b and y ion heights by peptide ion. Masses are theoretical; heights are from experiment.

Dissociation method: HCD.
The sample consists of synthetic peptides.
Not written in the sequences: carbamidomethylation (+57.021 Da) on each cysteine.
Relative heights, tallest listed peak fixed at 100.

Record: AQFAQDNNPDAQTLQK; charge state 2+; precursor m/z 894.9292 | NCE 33
1589.755		11 y14
1442.687		14 y13
1371.650		12 y12
1243.591		28 y11
1128.564		15 y10
1014.521		18 y9
900.479		98 y8
688.399		19 y6
617.362		16 y5
489.303		22 y4
418.208		16 b4
388.255		11 y3
347.171		63 b3
275.171		21 y2
200.103		100 b2
147.113		18 y1

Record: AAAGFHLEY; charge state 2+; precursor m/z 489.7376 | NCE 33
907.431		12 y8
836.394		48 y7
797.394		5 b8
765.357		27 y6
708.335		7 y5
668.352		4 b7
561.267		28 y4
555.267		6 b6
424.208		2 y3
418.701		3 y7++
418.208		1 b5
354.671		1 y5++
311.124		1 y2
278.137		1 b6++
271.140		1 b4
214.119		8 b3
182.081		34 y1
143.081		100 b2
136.074		26 immonium Y

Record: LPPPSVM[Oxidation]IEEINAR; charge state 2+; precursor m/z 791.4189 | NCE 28
1468.746		1 y13
1371.694		62 y12
1274.641		17 y11
1177.588		3 y10
1109.555		1 b10
1090.556		1 y9
991.488		5 y8
844.452		4 y7
734.877		100 y13++
731.368		4 y6
686.350		99 y12++
637.824		12 y11++
602.326		3 y5
591.350		1 b6
496.247		1 y8++
473.283		3 y4
360.199		1 y3
308.197		6 b3
211.144		29 b2
175.119		3 y1

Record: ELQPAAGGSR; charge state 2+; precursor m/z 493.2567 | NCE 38
743.379		8 y8
615.321		100 y7
518.268		14 y6
447.231		14 y5
376.194		15 y4
371.193		2 b3
319.172		2 y3
308.164		5 y7++
243.134		3 b2
175.119		5 y1

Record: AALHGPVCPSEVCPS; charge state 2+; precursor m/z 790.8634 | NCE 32
1378.624		22 b13
1218.594		35 b12
1119.525		25 b11
806.398		29 b8
646.367		15 b7
560.266		14 b11++
450.246		6 b5
393.224		4 b4
363.133		35 y3
203.103		100 y2

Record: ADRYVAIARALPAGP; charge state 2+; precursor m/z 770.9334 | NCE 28
1198.694		9 y12
1035.631		4 y11
936.562		7 y10
865.525		2 y9
789.425		2 b7
752.441		5 y8
713.402		8 b14++
684.891		5 b13++
681.404		4 y7
677.901		100 y13++
649.372		1 b12++
600.846		10 b11++
544.304		2 b10++
508.785		5 b9++
506.236		1 b4
454.266		2 y5
343.172		15 b3
341.182		23 y4
173.092		7 y2
116.071		4 y1